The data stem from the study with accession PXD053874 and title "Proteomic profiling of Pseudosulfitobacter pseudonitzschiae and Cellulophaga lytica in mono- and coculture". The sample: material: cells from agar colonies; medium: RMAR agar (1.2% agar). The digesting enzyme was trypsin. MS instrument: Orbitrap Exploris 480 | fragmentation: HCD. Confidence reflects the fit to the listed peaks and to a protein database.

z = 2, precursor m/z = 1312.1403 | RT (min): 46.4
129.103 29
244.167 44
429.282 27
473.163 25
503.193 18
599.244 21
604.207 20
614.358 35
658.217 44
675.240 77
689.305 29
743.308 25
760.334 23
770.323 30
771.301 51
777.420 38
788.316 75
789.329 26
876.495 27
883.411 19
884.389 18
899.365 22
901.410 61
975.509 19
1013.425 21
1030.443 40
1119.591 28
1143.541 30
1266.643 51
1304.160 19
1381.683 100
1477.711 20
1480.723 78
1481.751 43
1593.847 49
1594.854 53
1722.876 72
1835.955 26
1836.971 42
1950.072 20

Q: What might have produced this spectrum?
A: GDNADMALIELVDFNEVYNAGKPK (confidence 99%)

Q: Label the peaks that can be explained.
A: y1-H2O = 129.103, y2 = 244.167, y4 = 429.282, b5 = 473.163, b6 = 604.207, y6 = 614.358, b7-NH3 = 658.217, b7 = 675.240, a8 = 760.334, b8-H2O = 770.323, b8-NH3 = 771.301, y7 = 777.420, b8 = 788.316, y8 = 876.495, b9-H2O = 883.411, b9-NH3 = 884.389, b9 = 901.410, b10-NH3 = 1013.425, b10 = 1030.443, y10 = 1119.591, b11 = 1143.541, y11 = 1266.643, y12 = 1381.683, y13 = 1480.723, y14 = 1593.847, y14 M+1 = 1594.854, y15 = 1722.876, y16 = 1835.955, y16 M+1 = 1836.971

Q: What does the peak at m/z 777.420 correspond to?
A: The peak at m/z 777.420 comes from y7, that is, the last 7 residues (YNAGKPK), charge 1+.

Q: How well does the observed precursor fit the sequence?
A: Theoretical m/z = 1312.1391, thus error = +0.9 ppm.